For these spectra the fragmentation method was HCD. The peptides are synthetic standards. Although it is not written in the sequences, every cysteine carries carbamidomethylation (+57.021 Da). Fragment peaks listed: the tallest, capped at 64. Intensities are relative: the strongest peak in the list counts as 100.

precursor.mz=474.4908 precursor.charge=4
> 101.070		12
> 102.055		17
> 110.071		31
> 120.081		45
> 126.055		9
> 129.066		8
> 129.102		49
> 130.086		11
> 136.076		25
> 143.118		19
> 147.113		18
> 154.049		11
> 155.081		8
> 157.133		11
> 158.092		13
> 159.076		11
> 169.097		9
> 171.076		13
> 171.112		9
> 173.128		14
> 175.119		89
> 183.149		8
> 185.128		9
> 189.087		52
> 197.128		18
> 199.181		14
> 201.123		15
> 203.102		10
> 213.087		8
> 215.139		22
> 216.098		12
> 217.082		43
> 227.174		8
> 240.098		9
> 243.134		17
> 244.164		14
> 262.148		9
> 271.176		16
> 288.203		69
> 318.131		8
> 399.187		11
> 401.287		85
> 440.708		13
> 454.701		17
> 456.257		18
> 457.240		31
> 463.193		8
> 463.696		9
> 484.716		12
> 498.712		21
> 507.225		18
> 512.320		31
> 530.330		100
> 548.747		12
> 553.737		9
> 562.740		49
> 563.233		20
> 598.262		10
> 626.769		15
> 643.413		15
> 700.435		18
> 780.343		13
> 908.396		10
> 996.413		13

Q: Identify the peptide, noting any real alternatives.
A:
* SETEFHHGAQAGLELLR - very strong, 99%

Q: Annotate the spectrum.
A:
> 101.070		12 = imm. Q
> 102.055		17 = imm. E
> 110.071		31 = imm. H
> 120.081		45 = imm. F
> 126.055		9 = ?
> 129.066		8 = int GA
> 129.102		49 = ?
> 130.086		11 = ?
> 136.076		25 = ?
> 143.118		19 = int GL-28
> 147.113		18 = ?
> 154.049		11 = ?
> 155.081		8 = ?
> 157.133		11 = ?
> 158.092		13 = y1-17
> 159.076		11 = ?
> 169.097		9 = ?
> 171.076		13 = ?
> 171.112		9 = int GL
> 173.128		14 = ?
> 175.119		89 = y1
> 183.149		8 = ?
> 185.128		9 = ?
> 189.087		52 = a2
> 197.128		18 = ?
> 199.181		14 = int LL-28
> 201.123		15 = ?
> 203.102		10 = ?
> 213.087		8 = ?
> 215.139		22 = int LE-28
> 216.098		12 = ?
> 217.082		43 = b2
> 227.174		8 = int LL
> 240.098		9 = ?
> 243.134		17 = int LE
> 244.164		14 = ?
> 262.148		9 = ?
> 271.176		16 = y2-17
> 288.203		69 = y2
> 318.131		8 = b3
> 399.187		11 = ?
> 401.287		85 = y3
> 440.708		13 = ?
> 454.701		17 = ?
> 456.257		18 = ?
> 457.240		31 = ?
> 463.193		8 = b8^2+
> 463.696		9 = b8^2+ isotope
> 484.716		12 = ?
> 498.712		21 = b9^2+
> 507.225		18 = ?
> 512.320		31 = y4-18
> 530.330		100 = y4
> 548.747		12 = ?
> 553.737		9 = b10-18^2+
> 562.740		49 = b10^2+
> 563.233		20 = ?
> 598.262		10 = b11^2+
> 626.769		15 = b12^2+
> 643.413		15 = y5
> 700.435		18 = y6
> 780.343		13 = ?
> 908.396		10 = ?
> 996.413		13 = b9

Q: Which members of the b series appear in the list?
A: b2, b3, b8, b9, b10, b11 and b12.

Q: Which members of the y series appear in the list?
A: y1, y2, y3, y4, y5 and y6.